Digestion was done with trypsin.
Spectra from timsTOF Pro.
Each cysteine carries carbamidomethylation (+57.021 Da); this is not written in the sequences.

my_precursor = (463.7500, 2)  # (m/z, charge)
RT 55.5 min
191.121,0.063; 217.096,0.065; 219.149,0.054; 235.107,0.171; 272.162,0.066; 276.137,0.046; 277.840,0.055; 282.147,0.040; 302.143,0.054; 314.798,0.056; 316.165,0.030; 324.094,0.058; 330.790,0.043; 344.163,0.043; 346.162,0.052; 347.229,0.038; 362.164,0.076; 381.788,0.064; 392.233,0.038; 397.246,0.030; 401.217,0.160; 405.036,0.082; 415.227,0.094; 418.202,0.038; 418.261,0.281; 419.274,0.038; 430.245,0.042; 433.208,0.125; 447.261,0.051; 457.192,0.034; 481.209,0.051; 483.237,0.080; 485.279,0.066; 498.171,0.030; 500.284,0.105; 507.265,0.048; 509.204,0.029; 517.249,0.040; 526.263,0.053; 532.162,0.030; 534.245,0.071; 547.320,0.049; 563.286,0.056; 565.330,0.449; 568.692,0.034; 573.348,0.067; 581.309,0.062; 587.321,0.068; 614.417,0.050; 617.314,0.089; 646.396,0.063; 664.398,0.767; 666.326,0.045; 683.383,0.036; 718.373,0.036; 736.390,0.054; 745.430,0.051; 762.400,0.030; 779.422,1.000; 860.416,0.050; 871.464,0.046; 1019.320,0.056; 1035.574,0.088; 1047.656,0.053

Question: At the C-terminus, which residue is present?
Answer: It is lysine (K).

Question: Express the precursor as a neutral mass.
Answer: With 1.00728 as the proton mass, (m/z − 1.00728) × 2 = 925.485 Da.

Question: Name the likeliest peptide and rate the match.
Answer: FDVFATVK, 99%

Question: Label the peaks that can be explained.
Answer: 235.107 a2; 344.163 b3-H2O; 347.229 y3; 362.164 b3; 418.261 y4; 547.320 y5-H2O; 565.330 y5; 646.396 y6-H2O; 664.398 y6; 762.400 y7-NH3; 779.422 y7